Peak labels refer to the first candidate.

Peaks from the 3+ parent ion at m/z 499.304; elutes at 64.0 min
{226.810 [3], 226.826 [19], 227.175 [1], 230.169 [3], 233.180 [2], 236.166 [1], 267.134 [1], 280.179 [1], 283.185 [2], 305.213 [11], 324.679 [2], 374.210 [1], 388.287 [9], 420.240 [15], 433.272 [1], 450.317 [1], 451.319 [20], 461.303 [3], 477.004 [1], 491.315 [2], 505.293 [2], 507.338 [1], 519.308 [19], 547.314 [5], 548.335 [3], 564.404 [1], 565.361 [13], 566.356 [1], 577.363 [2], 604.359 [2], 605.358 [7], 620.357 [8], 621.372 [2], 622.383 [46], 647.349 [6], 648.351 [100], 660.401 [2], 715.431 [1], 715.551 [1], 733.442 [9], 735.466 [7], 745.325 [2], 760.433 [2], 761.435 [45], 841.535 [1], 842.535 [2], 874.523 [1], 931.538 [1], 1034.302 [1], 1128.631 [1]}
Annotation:
mz,ion
451.319,y1
565.361,y2
283.185,y2 2+
622.383,y3
735.466,y4
420.240,b1
519.308,b2
648.351,b3
761.435,b4
874.523,b5
931.538,b6
548.335,y2-NH3
605.358,y3-NH3
491.315,a2
620.357,a3
733.442,a4
227.175,int(IL)
305.213,intact tag
Potential peptides: {"[+304.2071]-DVEILGNK[+304.2071]": "near certain, 99%"}
Modifications: a TMTpro tag on the N-terminus and a TMTpro tag on K8; Intensity explained: 78%; Bond coverage: 7 of 7; Source protein: ABC-type thiamine transport protein, ATP-binding (thiQ, Q6MQ85); Location: 191-198; Neutral mass: 1494.890 Da; Order not fixed by the main ion series: none

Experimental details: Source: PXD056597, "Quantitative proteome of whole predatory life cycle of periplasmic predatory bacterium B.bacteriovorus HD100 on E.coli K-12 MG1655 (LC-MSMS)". This one is from Bdellovibrio bacteriovorus HD100. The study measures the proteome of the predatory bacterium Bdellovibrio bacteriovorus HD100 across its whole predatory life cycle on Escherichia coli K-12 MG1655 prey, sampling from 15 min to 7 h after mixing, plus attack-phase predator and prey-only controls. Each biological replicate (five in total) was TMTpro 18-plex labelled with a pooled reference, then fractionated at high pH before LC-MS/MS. The sample: strain: HD100 and K-12 MG1655; material: cell pellet; genotype: wild type; medium: Ca/HEPES buffer. The proteins had been digested by trypsin. Data acquired on Orbitrap Fusion Lumos.